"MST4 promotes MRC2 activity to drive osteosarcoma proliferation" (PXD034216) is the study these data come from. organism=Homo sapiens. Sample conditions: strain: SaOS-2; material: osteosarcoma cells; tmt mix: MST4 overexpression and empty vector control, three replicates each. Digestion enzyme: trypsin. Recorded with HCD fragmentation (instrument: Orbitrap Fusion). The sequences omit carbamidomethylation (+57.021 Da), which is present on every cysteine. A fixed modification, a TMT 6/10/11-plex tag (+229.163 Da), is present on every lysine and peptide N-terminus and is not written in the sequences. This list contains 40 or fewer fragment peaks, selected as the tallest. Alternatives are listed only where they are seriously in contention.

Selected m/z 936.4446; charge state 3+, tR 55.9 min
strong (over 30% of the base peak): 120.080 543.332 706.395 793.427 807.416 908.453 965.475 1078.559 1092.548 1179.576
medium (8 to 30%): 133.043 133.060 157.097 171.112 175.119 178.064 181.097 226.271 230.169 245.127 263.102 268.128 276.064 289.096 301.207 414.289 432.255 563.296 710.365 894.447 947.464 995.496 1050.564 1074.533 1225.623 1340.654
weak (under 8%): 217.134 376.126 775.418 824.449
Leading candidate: ALEYSN[+0.9840]GIFDCQSPTSPFMGSLR (99%)
Formula: C120[13C]4H188N29[15N]O40S2; Share of listed intensity explained: 91%; Bonds covered: 19 of 22; Measured neutral mass: 2806.312 Da
Identified fragments:
Imm-F	120.080
Imm-C(cam)	133.043
int GI	171.112
y1+	175.119
int PF-CO	217.134
cleaved tag	230.169
int PF	245.127
int FD	263.102
int DC	276.064
int CQ	289.096
b1+	301.207
int CQS	376.126
b2+	414.289
y4+	432.255
b3+	543.332
y5+	563.296
b4+	706.395
y6+	710.365
b5-H2O+	775.418
b5+	793.427
y7+	807.416
y8+	894.447
b6+	908.453
b7-H2O+	947.464
b7+	965.475
y9+	995.496
a8+	1050.564
y10-H2O+	1074.533
b8+	1078.559
y10+	1092.548
y11+	1179.576
b9+	1225.623
b10+	1340.654